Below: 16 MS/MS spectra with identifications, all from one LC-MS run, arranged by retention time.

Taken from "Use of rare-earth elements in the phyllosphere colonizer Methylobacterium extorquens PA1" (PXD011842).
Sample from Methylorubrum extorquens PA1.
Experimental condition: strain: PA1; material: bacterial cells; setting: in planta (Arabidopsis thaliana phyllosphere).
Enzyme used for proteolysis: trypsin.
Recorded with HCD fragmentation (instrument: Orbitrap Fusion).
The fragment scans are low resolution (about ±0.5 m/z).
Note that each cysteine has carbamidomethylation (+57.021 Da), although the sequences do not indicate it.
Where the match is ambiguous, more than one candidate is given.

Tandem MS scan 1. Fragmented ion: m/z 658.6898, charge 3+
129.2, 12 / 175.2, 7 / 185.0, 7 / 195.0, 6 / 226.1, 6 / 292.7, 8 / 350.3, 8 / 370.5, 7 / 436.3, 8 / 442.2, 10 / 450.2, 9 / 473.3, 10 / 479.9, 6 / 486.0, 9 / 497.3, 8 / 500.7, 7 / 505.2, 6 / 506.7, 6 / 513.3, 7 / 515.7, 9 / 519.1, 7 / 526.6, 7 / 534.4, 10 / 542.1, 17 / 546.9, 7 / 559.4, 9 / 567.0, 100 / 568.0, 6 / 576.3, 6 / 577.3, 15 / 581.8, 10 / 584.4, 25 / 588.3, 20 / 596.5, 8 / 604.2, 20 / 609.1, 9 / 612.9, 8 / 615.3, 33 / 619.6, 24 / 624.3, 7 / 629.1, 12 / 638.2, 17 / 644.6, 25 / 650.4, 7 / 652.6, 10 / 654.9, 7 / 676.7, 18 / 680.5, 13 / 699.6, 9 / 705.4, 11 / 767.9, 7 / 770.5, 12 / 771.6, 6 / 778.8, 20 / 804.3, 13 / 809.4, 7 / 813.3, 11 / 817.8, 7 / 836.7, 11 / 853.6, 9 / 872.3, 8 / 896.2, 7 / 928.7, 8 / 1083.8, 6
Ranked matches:
1) LVHGATAANGPGGTADAPLRK	0.99
Peak labels:
513.3,y4
584.4,y5
292.7,y5++
699.6,y6
770.5,y7
542.1,y11++
442.2,y14+++
813.3,y18++
588.3,y19+++
650.4,b7
638.2,b15++
836.7,b19++
129.2,y1-H2O
615.3,y20-H2O+++
185.0,a2
450.2,a5
652.6,precursor-H2O+++
771.6,y7 isotope

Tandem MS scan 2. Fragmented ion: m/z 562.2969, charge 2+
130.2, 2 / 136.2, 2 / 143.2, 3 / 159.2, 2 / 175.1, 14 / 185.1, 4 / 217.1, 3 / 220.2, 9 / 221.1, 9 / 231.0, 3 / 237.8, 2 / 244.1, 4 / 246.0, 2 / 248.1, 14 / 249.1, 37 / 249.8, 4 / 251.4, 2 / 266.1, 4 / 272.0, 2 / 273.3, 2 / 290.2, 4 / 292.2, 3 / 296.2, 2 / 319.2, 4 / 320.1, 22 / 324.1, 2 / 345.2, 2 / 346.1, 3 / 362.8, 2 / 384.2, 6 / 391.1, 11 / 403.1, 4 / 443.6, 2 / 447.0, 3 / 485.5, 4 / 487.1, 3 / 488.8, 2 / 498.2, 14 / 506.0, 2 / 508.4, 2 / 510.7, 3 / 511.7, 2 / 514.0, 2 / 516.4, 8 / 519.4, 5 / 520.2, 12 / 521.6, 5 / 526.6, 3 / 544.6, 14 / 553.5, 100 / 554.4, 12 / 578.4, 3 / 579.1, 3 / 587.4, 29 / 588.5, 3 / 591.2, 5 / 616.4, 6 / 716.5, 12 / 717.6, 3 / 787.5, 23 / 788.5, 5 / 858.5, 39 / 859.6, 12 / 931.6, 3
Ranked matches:
1) QHAAEALLDR	0.99
Peak labels:
175.1,y1
290.2,y2
516.4,y4
587.4,y5
716.5,y6
787.5,y7
858.5,y8
266.1,b2
248.1,b2-H2O
249.1,b2-NH3
319.2,b3-H2O
320.1,b3-NH3
391.1,b4-NH3
520.2,b5-NH3
498.2,y9++ or y4-H2O
553.5,precursor-H2O++
588.5,y5 isotope
717.6,y6 isotope
788.5,y7 isotope
859.6,y8 isotope

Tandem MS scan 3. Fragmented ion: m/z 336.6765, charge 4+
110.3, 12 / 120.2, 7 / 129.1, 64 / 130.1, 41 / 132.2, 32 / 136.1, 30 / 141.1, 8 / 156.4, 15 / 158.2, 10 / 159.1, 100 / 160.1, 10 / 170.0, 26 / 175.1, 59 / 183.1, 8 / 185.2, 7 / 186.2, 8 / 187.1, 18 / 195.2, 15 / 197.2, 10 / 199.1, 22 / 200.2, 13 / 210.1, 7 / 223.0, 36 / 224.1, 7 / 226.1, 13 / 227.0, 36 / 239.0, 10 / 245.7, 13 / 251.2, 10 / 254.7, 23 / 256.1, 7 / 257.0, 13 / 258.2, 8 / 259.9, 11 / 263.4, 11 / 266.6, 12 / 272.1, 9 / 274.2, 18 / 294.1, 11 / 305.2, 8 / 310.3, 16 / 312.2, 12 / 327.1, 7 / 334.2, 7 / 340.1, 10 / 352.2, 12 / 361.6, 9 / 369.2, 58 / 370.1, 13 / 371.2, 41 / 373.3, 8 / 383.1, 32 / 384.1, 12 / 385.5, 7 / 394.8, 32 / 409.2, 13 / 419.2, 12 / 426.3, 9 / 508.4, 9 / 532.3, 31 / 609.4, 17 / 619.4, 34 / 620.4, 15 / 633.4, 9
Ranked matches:
1) AKPEIWSYGHR	0.99
Peak labels:
175.1,y1
312.2,y2
369.2,y3
185.2,y3++
532.3,y4
619.4,y5
310.3,y5++
426.3,b4
294.1,y2-H2O
183.1,b2-NH3
409.2,b4-NH3
136.1,Imm-Y
159.1,Imm-W
370.1,y3 isotope
620.4,y5 isotope

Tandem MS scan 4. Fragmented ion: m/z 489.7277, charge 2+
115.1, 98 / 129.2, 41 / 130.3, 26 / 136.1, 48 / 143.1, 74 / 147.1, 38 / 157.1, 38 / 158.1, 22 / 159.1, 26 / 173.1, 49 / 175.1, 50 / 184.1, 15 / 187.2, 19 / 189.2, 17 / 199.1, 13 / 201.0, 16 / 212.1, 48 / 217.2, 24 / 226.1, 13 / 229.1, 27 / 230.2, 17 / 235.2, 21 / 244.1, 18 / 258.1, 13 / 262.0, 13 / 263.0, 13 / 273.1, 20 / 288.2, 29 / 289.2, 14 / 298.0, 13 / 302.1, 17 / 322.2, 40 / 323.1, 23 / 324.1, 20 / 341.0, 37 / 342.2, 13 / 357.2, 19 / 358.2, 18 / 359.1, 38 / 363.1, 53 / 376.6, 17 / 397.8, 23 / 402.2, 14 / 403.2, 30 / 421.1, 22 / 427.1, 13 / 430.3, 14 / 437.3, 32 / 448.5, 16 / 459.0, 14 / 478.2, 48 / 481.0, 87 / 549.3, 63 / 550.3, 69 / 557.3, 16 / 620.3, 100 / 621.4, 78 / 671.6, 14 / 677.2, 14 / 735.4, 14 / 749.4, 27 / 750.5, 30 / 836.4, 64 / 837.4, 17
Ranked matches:
1) ASAEATASDR	0.99
Peak labels:
175.1,y1
549.3,y5
620.3,y6
749.4,y7
159.1,b2
230.2,b3
359.1,b4
157.1,y1-H2O
273.1,y2-NH3
212.1,b3-H2O
430.3,b5 or y4-H2O
481.0,precursor-H2O++

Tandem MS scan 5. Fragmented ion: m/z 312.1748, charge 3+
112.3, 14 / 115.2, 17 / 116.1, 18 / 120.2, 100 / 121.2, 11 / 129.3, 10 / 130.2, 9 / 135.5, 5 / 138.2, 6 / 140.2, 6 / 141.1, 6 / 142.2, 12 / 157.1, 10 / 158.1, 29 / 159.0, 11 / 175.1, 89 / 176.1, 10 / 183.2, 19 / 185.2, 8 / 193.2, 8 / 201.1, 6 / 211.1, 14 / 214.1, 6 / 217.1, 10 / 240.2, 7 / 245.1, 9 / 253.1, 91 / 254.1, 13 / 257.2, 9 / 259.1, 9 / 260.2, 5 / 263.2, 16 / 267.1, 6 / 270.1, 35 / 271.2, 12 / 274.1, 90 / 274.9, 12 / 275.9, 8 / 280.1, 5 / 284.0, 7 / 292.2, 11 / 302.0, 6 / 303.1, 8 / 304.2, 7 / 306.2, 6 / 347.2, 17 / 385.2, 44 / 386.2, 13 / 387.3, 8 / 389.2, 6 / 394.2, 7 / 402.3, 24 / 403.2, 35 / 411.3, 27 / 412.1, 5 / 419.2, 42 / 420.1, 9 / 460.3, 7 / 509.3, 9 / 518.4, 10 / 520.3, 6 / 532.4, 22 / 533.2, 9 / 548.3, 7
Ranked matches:
1) LRFDEVR	0.99
Peak labels:
175.1,y1
274.1,y2
403.2,y3
411.3,y6++
270.1,b2
158.1,y1-NH3
257.2,y2-NH3
385.2,y3-H2O
253.1,b2-NH3
389.2,a3
120.2,Imm-F
386.2,y3-H2O isotope

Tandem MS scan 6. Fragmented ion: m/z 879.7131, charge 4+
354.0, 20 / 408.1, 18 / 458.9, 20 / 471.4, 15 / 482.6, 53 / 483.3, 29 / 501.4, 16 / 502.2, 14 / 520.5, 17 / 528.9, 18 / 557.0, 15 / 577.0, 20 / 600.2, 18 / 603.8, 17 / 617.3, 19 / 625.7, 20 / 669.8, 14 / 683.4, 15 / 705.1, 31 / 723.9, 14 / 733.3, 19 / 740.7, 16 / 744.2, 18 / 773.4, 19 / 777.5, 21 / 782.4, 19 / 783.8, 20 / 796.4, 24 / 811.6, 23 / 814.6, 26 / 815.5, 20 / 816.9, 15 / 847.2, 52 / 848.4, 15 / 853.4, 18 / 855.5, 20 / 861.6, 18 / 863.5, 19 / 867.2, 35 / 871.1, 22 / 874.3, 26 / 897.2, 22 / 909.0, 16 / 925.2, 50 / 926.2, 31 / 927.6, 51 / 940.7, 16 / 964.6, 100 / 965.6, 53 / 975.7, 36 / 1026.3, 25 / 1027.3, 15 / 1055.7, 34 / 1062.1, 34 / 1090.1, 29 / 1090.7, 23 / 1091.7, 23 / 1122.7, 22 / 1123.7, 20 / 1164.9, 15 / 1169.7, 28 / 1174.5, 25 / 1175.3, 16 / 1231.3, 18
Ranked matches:
1) GSADRLTLIQGGPAGATTGVAAAATGQSAPAGGTVHAVR	0.99
Peak labels:
796.4,y8
964.6,y10
1122.7,y12
705.1,y15++
811.6,y18++
847.2,y19++
925.2,y21++
975.7,y22++
1026.3,y23++
1090.1,y25++
1174.5,y27++
1231.3,y29++
600.2,b6
814.6,b8
408.1,b8++
927.6,b9
1055.7,b10
557.0,b11++
1169.7,b12
683.4,b7-H2O
965.6,y10 isotope

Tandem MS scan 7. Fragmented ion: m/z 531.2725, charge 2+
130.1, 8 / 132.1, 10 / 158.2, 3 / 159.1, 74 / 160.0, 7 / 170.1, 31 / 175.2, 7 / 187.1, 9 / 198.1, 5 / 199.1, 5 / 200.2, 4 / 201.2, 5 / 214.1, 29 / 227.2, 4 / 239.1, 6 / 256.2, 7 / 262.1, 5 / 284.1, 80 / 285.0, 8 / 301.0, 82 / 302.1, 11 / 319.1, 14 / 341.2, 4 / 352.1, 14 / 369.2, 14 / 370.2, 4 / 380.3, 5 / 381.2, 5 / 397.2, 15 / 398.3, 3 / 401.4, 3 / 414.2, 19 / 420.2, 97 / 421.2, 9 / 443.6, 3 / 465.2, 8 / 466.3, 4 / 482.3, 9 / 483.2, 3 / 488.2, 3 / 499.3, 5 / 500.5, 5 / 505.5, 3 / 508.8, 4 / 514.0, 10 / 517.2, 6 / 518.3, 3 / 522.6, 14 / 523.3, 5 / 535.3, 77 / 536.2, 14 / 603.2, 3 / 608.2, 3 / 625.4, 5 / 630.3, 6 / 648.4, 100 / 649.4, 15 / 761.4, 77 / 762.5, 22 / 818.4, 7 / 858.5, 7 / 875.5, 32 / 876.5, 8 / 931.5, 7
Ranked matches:
1) WNILDTGSR	0.99
Peak labels:
175.2,y1
262.1,y2
319.1,y3
420.2,y4
535.3,y5
648.4,y6
761.4,y7
875.5,y8
301.0,b2
414.2,b3
158.2,y1-NH3
517.2,y5-H2O
630.3,y6-H2O
858.5,y8-NH3
284.1,b2-NH3
397.2,b3-NH3
499.3,a4
522.6,precursor-H2O++
398.3,b3-NH3 isotope
421.2,y4 isotope
536.2,y5 isotope
649.4,y6 isotope
762.5,y7 isotope
876.5,y8 isotope

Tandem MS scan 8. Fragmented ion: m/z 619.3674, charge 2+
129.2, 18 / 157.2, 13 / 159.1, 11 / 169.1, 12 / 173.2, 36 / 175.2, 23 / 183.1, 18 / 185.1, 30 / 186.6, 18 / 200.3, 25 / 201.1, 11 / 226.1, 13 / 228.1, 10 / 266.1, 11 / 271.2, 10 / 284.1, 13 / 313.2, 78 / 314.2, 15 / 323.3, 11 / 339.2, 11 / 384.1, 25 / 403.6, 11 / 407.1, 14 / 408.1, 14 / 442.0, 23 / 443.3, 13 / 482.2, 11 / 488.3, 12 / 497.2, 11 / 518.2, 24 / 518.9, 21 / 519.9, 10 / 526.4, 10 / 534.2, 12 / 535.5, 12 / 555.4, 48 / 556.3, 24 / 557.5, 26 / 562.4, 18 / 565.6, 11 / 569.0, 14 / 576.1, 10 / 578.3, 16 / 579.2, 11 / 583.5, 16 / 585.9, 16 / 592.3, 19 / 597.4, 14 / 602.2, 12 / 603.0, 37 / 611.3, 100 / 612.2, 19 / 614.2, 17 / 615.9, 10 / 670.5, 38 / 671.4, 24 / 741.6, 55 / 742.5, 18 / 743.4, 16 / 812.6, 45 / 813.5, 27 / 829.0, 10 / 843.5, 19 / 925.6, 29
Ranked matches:
1) LAQLAADLPAVR	0.99
Peak labels:
175.2,y1
555.4,y5
670.5,y6
741.6,y7
812.6,y8
925.6,y9
185.1,b2
313.2,b3
497.2,b5
157.2,a2 or y1-H2O
611.3,precursor-NH3++
742.5,y7 isotope
813.5,y8 isotope

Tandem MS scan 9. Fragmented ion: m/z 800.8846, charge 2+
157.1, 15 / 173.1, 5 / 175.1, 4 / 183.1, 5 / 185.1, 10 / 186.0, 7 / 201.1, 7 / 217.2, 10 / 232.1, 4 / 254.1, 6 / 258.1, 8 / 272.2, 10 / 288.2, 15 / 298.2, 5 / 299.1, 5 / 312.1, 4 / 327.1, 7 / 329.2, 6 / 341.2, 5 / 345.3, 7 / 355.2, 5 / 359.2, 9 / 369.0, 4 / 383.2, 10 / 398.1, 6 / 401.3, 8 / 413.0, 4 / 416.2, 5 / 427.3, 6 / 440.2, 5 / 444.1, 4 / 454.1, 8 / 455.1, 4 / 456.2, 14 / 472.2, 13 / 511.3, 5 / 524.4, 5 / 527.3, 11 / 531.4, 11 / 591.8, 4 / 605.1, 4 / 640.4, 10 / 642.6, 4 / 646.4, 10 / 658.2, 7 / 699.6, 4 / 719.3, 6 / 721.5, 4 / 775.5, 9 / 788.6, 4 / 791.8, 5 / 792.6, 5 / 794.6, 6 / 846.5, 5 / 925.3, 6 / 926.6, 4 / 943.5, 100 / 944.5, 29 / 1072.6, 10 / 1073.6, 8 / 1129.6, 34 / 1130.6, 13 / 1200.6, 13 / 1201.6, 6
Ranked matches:
1) ALSEAGEPAEDWLGR	0.99
Peak labels:
175.1,y1
232.1,y2
345.3,y3
531.4,y4
646.4,y5
775.5,y6
846.5,y7
943.5,y8
1072.6,y9
1129.6,y10
1200.6,y11
185.1,b2
272.2,b3
401.3,b4
472.2,b5
658.2,b7
383.2,b4-H2O
454.1,b5-H2O
511.3,b6-H2O
640.4,b7-H2O
157.1,a2 or y1-H2O
944.5,y8 isotope
1073.6,y9 isotope
1130.6,y10 isotope
1201.6,y11 isotope

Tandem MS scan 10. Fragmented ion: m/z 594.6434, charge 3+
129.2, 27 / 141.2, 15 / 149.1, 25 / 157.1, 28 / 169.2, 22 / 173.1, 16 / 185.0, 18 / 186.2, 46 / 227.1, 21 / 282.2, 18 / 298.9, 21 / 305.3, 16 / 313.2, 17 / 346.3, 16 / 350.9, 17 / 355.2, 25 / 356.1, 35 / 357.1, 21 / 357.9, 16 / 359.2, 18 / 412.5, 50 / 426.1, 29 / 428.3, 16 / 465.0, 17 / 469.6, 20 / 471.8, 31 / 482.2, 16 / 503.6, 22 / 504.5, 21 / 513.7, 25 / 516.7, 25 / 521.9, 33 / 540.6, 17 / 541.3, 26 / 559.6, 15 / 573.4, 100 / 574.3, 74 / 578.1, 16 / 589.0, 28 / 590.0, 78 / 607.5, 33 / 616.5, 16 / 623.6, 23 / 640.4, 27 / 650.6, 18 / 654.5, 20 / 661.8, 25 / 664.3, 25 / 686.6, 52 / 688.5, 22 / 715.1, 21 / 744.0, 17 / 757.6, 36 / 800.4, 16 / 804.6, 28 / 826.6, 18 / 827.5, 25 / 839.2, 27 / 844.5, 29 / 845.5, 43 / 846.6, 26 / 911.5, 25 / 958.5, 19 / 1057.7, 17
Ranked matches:
1) ANPDNVDVISALGNVQR	0.90
Peak labels:
573.4,y5
686.6,y6
757.6,y7
844.5,y8
186.2,b2
513.7,b10++
804.6,b16++
157.1,y1-H2O
169.2,b2-NH3
589.0,precursor-H2O+++

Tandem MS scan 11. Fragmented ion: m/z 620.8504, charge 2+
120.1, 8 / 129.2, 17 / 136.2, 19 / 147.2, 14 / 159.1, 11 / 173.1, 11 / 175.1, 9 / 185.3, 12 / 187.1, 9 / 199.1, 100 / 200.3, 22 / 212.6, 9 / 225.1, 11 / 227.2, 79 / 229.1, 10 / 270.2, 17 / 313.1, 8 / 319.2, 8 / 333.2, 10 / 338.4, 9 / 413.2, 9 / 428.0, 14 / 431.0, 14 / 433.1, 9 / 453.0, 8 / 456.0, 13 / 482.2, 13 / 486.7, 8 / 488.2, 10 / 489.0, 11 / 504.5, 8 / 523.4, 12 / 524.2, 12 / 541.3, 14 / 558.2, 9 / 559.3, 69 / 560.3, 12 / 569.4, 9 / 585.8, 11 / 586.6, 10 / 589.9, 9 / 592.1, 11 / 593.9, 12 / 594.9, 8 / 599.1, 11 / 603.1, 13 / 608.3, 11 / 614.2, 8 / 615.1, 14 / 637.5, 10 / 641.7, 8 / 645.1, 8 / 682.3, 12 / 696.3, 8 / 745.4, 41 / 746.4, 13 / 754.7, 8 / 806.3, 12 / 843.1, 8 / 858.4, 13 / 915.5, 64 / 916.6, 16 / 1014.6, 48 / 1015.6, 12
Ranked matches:
1) LLVGLWPEGEK	0.99
Peak labels:
147.2,y1
333.2,y3
559.3,y5
745.4,y6
858.4,y7
915.5,y8
1014.6,y9
227.2,b2
129.2,y1-H2O
541.3,y5-H2O
199.1,a2
159.1,Imm-W
560.3,y5 isotope
746.4,y6 isotope
916.6,y8 isotope
1015.6,y9 isotope

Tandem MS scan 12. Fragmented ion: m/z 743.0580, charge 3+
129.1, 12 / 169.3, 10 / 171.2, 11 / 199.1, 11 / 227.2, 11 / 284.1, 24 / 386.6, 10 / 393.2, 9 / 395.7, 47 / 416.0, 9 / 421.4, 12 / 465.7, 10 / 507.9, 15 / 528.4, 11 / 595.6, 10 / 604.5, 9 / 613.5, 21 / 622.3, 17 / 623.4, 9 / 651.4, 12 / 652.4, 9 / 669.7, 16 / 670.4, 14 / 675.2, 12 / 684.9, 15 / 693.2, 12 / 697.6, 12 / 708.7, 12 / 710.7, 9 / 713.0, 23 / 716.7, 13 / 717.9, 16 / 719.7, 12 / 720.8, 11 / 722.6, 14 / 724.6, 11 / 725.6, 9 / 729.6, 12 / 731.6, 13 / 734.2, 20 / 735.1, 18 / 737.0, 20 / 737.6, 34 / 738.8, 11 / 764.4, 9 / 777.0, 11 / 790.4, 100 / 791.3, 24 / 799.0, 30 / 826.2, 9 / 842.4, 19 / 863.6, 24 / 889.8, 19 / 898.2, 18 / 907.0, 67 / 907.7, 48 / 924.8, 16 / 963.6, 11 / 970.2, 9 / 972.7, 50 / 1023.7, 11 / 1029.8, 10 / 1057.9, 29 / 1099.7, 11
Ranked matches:
1) LGLMSEEVRLPLVPATEGCR	0.99
Peak labels:
622.3,y5
693.2,y6
790.4,y7
395.7,y7++
1099.7,y10
684.9,y12++
799.0,y14++
863.6,y15++
907.0,y16++
972.7,y17++
1057.9,y19++
171.2,b2
284.1,b3
613.5,b11++
719.7,b13++
791.3,y7 isotope

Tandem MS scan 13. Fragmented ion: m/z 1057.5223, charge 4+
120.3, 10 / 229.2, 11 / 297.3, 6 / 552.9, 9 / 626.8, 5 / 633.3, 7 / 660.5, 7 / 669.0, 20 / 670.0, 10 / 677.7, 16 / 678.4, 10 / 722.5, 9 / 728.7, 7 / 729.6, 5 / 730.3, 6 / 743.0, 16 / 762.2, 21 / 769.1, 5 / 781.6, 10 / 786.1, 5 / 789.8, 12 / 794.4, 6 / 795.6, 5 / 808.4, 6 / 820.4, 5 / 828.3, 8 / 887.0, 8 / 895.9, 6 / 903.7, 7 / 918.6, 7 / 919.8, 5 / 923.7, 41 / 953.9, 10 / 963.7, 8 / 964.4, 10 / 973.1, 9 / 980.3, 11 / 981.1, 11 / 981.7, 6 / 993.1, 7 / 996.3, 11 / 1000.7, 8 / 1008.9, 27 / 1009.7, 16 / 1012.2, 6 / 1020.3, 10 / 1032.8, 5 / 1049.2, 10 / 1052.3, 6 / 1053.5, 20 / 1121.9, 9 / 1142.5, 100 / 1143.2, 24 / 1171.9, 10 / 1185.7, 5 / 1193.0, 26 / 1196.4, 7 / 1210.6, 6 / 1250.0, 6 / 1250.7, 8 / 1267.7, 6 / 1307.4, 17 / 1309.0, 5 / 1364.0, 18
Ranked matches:
1) VEMGQKDYTTNSFLNDTPAVGIGAFQRPGTNALEAAESVK	0.90
Peak labels:
786.1,y15++
923.7,y18++
980.3,y19++
1008.9,y20++
1142.5,y23++
1193.0,y24++
1307.4,y26++
1364.0,y27++
1185.7,y34+++
1052.3,b9
1267.7,b11
677.7,b12++
973.1,b17++
1049.2,y21-H2O++
229.2,b2 or y2-NH3
120.3,Imm-F

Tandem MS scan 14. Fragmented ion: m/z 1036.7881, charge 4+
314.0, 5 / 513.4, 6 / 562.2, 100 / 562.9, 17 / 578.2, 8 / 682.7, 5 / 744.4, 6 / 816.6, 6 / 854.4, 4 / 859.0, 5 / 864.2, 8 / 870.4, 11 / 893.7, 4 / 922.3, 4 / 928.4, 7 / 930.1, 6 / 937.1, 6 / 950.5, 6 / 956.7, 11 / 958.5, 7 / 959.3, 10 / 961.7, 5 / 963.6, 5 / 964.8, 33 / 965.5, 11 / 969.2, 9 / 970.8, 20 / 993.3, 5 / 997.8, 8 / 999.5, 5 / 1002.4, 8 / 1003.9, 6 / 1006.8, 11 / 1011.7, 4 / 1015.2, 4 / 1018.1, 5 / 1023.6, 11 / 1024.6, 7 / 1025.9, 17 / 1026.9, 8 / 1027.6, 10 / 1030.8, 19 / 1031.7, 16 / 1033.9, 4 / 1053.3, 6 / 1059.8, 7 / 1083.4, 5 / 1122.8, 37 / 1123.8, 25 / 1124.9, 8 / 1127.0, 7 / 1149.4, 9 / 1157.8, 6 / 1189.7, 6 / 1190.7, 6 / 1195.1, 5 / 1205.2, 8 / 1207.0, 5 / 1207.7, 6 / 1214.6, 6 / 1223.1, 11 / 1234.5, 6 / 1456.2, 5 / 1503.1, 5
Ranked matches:
1) YGGSNVGNMGGVQSQAEQSHGQPHSLSLTLPPLSTLILIR	0.90
Peak labels:
1025.9,y9
1122.8,y10
562.2,y10++
1223.1,y35+++
578.2,b6
1023.6,b21++
870.4,b26+++
970.8,b29+++
964.8,b29-H2O+++
1026.9,y9 isotope
1123.8,y10 isotope

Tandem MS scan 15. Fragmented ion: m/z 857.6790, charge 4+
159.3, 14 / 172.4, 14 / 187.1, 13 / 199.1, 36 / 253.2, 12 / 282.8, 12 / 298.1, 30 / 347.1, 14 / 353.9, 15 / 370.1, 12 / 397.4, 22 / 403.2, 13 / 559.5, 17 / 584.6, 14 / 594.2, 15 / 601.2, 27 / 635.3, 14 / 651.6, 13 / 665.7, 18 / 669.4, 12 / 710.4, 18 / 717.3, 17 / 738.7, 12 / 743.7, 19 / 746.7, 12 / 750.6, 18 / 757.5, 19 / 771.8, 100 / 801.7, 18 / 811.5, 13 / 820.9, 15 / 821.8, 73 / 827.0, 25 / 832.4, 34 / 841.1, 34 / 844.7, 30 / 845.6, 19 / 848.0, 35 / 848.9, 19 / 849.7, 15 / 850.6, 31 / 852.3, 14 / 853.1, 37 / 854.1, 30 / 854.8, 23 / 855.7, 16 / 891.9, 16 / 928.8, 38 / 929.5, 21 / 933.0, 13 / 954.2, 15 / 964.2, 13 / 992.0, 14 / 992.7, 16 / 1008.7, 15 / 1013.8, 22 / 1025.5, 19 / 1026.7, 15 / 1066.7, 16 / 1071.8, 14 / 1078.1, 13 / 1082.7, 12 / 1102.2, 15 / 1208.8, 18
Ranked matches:
1) VVVVSIDDGESADDTADVVGFLQAHDIEATAIR	0.90
Peak labels:
1025.5,y9
669.4,y12++
771.8,y14++
820.9,y15++
1071.8,y20++
199.1,b2
298.1,b3
397.4,b4
844.7,b17++
853.1,precursor-H2O++++

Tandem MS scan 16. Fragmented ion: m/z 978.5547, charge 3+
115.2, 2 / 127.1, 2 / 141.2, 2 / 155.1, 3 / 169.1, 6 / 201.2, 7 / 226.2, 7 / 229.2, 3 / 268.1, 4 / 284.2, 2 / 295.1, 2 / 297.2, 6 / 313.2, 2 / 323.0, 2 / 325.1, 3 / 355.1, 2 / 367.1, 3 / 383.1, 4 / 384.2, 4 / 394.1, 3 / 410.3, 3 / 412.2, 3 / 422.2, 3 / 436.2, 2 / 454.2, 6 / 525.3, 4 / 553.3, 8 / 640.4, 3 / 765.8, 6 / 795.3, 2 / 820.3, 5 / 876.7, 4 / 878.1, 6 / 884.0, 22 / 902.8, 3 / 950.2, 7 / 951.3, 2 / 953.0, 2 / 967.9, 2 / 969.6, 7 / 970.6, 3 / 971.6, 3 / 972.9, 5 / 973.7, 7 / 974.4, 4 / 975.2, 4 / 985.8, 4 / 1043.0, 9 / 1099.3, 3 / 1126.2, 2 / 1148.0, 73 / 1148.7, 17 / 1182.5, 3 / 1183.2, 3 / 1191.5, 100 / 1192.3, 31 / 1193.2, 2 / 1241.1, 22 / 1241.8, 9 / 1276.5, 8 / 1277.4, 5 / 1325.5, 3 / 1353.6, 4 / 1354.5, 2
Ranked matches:
1) DLGPAVSPLNAFLTLQGIETLPLRIER	0.90
Peak labels:
876.7,y15++
950.2,y16++
985.8,y17++
1043.0,y18++
1099.3,y19++
1148.0,y20++
1191.5,y21++
1241.1,y22++
884.0,y24+++
229.2,b2
383.1,b4
454.2,b5
553.3,b6
640.4,b7
268.1,b3-H2O
436.2,b5-H2O
201.2,a2